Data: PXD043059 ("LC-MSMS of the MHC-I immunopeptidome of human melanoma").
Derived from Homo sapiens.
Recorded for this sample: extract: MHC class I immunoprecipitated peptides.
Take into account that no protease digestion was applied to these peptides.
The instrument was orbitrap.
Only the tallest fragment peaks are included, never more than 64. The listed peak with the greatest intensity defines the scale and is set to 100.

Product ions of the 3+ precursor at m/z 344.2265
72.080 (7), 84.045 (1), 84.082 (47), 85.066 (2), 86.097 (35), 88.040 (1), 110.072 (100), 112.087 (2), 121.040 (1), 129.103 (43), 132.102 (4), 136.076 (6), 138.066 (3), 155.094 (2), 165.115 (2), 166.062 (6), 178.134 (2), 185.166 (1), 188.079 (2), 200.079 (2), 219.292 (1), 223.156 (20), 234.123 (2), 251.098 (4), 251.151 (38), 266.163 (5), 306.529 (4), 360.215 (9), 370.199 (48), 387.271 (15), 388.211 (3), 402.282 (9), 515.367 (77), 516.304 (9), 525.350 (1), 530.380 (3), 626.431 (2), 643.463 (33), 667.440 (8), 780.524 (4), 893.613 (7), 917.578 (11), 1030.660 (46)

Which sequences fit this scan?
HIHKKRVL, 0.99

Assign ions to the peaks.
132.102 -> y1, 387.271 -> y3, 515.367 -> y4, 643.463 -> y5, 780.524 -> y6, 893.613 -> y7, 251.151 -> b2, 388.211 -> b3, 516.304 -> b4, 626.431 -> y5-NH3, 370.199 -> b3-H2O, 223.156 -> a2, 360.215 -> a3, 1030.660 -> prec, 266.163 -> internal HK, 72.080 -> imm V, 84.082 -> imm K-NH3, 86.097 -> imm L/I, 110.072 -> imm H, 112.087 -> imm R-NH3

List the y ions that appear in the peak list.
y1, y3, y4, y5, y6 and y7.